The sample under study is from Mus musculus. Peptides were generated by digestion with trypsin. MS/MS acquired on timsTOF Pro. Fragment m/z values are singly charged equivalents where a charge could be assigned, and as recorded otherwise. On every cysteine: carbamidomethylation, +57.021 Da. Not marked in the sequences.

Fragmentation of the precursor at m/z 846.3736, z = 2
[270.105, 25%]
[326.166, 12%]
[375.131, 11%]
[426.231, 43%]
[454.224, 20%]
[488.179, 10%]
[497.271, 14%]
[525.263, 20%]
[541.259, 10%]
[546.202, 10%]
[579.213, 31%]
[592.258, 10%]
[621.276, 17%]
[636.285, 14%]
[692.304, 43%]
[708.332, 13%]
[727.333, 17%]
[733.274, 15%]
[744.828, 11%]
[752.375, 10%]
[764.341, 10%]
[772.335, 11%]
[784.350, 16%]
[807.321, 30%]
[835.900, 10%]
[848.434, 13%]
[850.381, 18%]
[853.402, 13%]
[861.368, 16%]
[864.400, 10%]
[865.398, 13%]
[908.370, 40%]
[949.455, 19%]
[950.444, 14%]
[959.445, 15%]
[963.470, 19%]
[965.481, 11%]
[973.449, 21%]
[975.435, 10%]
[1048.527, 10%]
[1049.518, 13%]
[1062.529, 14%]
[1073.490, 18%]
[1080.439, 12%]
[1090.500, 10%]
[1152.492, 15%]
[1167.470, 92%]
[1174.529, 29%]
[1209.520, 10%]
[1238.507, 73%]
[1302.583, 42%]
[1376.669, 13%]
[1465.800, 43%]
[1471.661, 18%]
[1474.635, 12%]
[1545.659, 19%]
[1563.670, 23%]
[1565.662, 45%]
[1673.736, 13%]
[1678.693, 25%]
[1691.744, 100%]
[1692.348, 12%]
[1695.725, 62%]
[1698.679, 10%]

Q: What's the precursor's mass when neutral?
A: Multiplying (m/z − 1.00728) by 2 gives a neutral mass of 1690.733 Da.

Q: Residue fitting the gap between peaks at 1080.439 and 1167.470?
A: With a residue mass of 87.032, serine (S) matches the gap of 87.031.

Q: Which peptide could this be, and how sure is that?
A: AGPDLASCLDIDECR
How sure: 99%

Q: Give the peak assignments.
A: 270.105 -> internal GPD, 326.166 -> internal PDL, 426.231 -> a5, 454.224 -> b5, 497.271 -> a6, 525.263 -> b6, 579.213 -> y4, 692.304 -> y5, 772.335 -> b8, 807.321 -> y6, 1080.439 -> y8, 1167.470 -> y9, 1238.507 -> y10, 1545.659 -> y13-H2O, 1563.670 -> y13

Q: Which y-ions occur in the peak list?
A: y4, y5, y6, y8, y9, y10 and y13.